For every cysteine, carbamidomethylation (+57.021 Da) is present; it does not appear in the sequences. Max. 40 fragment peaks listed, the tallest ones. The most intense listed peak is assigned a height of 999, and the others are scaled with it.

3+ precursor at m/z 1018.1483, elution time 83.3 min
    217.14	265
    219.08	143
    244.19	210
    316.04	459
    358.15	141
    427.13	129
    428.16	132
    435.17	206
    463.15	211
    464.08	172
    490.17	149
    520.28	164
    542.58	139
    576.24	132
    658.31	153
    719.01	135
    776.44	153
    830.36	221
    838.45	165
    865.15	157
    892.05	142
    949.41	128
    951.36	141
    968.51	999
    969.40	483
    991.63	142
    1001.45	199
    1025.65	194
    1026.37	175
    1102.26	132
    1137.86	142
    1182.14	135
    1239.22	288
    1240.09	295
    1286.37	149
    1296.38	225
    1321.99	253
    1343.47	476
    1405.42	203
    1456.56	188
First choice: MIAFIGGAQIDPYGNVNSTCIGDYHNPK
Conf.: good
Alternatives: none
PTMs: only the fixed ones; Molecular formula: C134H202N36O42S2; Theoretical neutral mass: 3051.4219 Da; Backbone bonds with an ion: 11 of 27; Taxon: Filifactor alocis; Precursor neutral mass: 3051.423 Da; Order not shown by the fragments: M1-A3, A8-I10, P12-Y13, G14-I21, G22-D23, Y24-H25, P27-K28
Peak assignments: 968.51: y17++, 316.04: b3, 1239.22: y23++, 217.14: a2, 830.36: y7, 463.15: b4, 244.19: y2, 435.17: a4, 1405.42: y12 or b26++, 1026.37: y18++, 838.45: y15++, 658.31: y5, 358.15: y3, 1182.14: y21++, 576.24: b5

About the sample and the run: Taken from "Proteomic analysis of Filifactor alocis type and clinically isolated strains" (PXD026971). The analysed material came from Filifactor alocis. Experimental condition: material: cells; medium: fastidious anaerobe agar; time: 3 days; extract: tryptic digest (PreOmics iST). Protein digestion was performed with trypsin. Instrument and fragmentation method: Orbitrap Fusion, HCD. Fragment m/z values are accurate only to about 0.5.